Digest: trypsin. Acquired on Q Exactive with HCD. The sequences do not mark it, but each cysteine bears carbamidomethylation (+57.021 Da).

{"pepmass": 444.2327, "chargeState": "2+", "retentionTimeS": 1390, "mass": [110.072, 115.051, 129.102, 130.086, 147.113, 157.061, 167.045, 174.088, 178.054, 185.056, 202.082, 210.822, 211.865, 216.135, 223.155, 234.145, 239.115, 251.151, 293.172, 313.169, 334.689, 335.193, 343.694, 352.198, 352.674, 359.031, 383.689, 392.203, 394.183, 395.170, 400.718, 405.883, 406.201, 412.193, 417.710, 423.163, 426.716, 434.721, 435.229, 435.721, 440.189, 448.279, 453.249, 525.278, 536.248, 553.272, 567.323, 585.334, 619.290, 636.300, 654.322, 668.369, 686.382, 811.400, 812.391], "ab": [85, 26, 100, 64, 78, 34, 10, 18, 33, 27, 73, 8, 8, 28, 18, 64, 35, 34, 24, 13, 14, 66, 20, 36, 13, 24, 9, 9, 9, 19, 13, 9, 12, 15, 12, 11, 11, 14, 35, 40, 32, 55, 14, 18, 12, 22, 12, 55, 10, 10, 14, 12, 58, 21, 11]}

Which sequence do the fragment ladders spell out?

The precursor's neutral mass is 886.451 Da, given m/z 444.2327 and charge 2+.

The y series goes from the C-terminus, and its starting value is water plus a proton (19.018):
y1 147.113: +128.095 = K
y2 234.145: +87.032 = S
y3 335.193: +101.048 = T
y4 448.279: +113.086 = L/I
y5 585.334: +137.055 = H
y6 686.382: +101.048 = T
Difference between MH+ and the last y ion: 201.08 = possibly N + S (order not shown)

In the b series, reading runs from the N-terminus and begins at a proton (1.007):
b2 202.082: +201.075 = possibly N + S (order not shown)
b4 440.189: +238.107 = possibly H + T (order not shown)
b5 553.272: +113.083 = L/I
b6 654.322: +101.050 = T
The last b ion falls 215.13 short of MH+ minus water, which corresponds to possibly K + S (order not shown)

Together the steps give (201.075 Da)THLTSK, with each open stretch written as its mass. Leu and Ile weigh the same, so both are written L.

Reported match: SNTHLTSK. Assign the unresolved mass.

201.075: SN, 201.075 by calculation
Its calculated mass is 886.451 Da, and the precursor gives 886.451.

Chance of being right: 0.99
Ion assignments: imm H (110.072); y1-H2O (129.102); y1-NH3 (130.086); y1 (147.113); a2 (174.088); b2-NH3 (185.056); b2 (202.082); y2-H2O (216.135); int. HL-CO (223.155); y2 (234.145); int. TH (239.115); int. HL (251.151); y5++ (293.172); y6-H2O++ (334.689); y3 (335.193); y6++ (343.694); int. THL (352.198); y7-NH3++ (392.203); y7++ (400.718); a4 (412.193); b4-NH3 (423.163); parent-H2O++ (435.229); parent-NH3++ (435.721); b4 (440.189); y4 (448.279); int. THLT (453.249); a5 (525.278); b5-NH3 (536.248); b5 (553.272); y5-H2O (567.323); y5 (585.334); b6-H2O (636.300); b6 (654.322); y6-H2O (668.369); y6 (686.382)